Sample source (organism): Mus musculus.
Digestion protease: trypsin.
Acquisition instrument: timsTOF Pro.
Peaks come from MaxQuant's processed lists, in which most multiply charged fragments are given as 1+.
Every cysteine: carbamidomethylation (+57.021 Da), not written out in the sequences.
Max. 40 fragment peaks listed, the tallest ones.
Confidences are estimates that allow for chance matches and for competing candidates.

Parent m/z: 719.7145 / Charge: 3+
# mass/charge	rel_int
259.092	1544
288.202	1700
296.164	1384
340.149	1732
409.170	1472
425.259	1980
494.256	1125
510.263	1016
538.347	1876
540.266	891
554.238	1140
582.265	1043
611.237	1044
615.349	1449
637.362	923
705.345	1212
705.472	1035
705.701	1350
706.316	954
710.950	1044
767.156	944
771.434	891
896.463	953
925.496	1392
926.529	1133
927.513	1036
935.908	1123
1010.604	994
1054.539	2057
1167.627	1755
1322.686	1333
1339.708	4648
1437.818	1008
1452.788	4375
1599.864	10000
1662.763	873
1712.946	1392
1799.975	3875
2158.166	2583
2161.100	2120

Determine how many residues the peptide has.
Residues: 18.

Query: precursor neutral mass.
It is 2156.122 Da, since (m/z − 1.00728) × 3 gives that value.

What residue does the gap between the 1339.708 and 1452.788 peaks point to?
The spacing of 113.080 matches leucine or isoleucine (L/I), whose residue mass is 113.084.

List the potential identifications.
EEVSLFLTAIENSWIHLR
Match confidence: confident

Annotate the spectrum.
b2+ (259.092); y2+ (288.202); b3-H2O+ (340.149); y3+ (425.259); y4+ (538.347); b5-H2O+ (540.266); b6+ (705.345); y7+ (925.496); y8+ (1054.539); y9+ (1167.627); y11-NH3+ (1322.686); y11+ (1339.708); y12+ (1452.788); y13+ (1599.864); y14+ (1712.946); y15+ (1799.975)

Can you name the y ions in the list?
y2, y3, y4, y7, y8, y9, y11, y12, y13, y14 and y15.